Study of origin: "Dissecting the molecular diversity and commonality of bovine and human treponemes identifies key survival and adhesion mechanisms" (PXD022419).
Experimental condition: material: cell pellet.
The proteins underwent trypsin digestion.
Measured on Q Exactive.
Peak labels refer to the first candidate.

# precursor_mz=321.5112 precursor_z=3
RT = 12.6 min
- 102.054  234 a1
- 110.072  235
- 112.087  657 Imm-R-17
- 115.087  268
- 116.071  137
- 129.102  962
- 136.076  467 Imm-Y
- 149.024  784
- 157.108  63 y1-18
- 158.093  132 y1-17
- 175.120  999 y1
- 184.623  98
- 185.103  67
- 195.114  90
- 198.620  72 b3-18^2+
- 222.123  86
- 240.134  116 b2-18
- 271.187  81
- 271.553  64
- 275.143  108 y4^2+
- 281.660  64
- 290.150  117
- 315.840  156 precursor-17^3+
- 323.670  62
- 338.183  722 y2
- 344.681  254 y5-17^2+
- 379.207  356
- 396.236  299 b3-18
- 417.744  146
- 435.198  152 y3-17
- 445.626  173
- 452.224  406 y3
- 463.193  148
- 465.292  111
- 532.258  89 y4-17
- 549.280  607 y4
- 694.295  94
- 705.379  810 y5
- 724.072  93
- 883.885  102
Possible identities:
* EKRPNYR, 0.99
PTMs: none; Formula: C41H67N15O12; Monoisotopic mass: 961.5094 Da; Precursor mass error: +2.5 ppm; Cleavages seen: 5 of 6; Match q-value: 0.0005; Measured neutral mass: 961.512 Da; Residues whose order the peaks leave open: E1-K2